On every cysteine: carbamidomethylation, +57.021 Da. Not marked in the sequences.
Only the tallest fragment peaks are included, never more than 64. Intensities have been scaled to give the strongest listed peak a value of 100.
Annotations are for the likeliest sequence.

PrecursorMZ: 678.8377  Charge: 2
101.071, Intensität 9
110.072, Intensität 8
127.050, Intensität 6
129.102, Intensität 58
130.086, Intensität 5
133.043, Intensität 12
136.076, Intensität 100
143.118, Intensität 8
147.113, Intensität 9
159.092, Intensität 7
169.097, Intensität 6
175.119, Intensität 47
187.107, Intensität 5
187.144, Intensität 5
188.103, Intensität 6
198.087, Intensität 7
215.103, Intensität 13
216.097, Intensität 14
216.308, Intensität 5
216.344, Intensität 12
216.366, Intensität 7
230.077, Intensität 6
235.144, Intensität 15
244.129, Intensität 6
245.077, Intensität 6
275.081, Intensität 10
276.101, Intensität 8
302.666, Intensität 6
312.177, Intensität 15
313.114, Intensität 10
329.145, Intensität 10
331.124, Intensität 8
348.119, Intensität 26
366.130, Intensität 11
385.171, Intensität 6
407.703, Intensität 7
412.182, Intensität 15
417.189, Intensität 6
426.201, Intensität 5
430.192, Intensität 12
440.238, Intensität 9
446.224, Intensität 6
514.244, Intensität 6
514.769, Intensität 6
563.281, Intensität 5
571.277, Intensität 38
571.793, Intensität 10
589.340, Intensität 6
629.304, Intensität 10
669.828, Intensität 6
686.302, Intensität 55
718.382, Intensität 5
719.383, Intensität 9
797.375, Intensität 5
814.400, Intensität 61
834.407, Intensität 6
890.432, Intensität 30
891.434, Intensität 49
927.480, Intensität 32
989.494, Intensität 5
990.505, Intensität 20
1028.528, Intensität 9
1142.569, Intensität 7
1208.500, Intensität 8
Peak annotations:
y1: 175.119
y2: 312.177
y3: 440.238
y4: 571.277
y5: 686.302
y6: 814.400
y6(2+): 407.703
y7: 927.480
y8: 1028.528
y8(2+): 514.769
y9: 1142.569
y9(2+): 571.793
y10(2+): 629.304
b2: 215.103
b3: 329.145
b4: 430.192
y6-17: 797.375
y9-17(2+): 563.281
b4-18: 412.182
b9-18(2+): 514.244
a2: 187.107
precursor-18(2+): 669.828
NT-28 internal: 188.103
NT-18 internal: 198.087
NT internal: 216.097
DN internal: 230.077
KD internal: 244.129
DNT-18 internal: 313.114
DNT internal: 331.124
imm. Q: 101.071
imm. H: 110.072
What it could be:
#1 VDNTLKDMQHR, high
Formula: C55H93N19O19S | Calculated monoisotopic mass: 1355.6616 Da | Precursor mass error: -0.5 ppm | Intensity explained: 49% | Cleavages seen: 10 of 10 | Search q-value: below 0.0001 | Stretches of unproven order: none

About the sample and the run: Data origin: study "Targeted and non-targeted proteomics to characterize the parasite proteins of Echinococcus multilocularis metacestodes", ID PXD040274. The sample material stems from Echinococcus multilocularis. The sample: material: metacestode vesicle tissue; method: nanoLC C18, Q Exactive, data-dependent label-free. Proteins were proteolysed with trypsin. These are HCD spectra.